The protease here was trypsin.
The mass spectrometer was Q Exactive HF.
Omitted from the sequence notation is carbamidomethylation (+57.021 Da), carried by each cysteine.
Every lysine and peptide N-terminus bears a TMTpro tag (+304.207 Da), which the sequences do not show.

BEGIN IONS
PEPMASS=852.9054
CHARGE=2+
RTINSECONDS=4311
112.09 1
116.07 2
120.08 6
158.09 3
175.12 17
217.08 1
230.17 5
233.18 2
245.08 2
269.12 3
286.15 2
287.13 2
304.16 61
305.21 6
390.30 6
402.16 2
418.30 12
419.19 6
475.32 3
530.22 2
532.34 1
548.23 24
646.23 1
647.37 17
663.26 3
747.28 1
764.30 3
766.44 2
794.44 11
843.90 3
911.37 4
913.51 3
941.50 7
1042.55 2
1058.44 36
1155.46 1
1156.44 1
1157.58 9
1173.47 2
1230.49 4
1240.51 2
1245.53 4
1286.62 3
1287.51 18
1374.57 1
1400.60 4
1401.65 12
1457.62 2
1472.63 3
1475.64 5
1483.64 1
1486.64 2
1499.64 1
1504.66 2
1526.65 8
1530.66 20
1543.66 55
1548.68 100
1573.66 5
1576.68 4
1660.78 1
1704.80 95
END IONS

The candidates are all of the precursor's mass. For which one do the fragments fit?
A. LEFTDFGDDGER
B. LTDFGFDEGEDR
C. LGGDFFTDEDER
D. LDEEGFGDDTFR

LGGDFFTDEDER (C). Looking at matched b and y ions, we get 5 for A, 5 for B, 21 for C and 3 for D.

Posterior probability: 0.99
What each peak is: 112.09 is imm R-17, 120.08 is imm F, 158.09 is y(1)-17, 175.12 is y(1), 217.08 is internal TD, 245.08 is internal DE, 286.15 is y(2)-18, 287.13 is y(2)-17, 304.16 is y(2), 305.21 is cleaved tag, 390.30 is a(1), 402.16 is y(3)-17, 418.30 is b(1), 419.19 is y(3), 475.32 is b(2), 530.22 is y(4)-18, 532.34 is b(3), 548.23 is y(4), 646.23 is y(5)-17, 647.37 is b(4), 663.26 is y(5), 747.28 is y(6)-17, 764.30 is y(6), 766.44 is a(5), 794.44 is b(5), 843.90 is precursor-18(2+), 911.37 is y(7), 913.51 is a(6), 941.50 is b(6), 1042.55 is b(7), 1058.44 is y(8), 1155.46 is y(9)-18, 1156.44 is y(9)-17, 1157.58 is b(8), 1173.47 is y(9), 1230.49 is y(10), 1286.62 is b(9), 1287.51 is y(11), 1401.65 is b(10), 1704.80 is precursor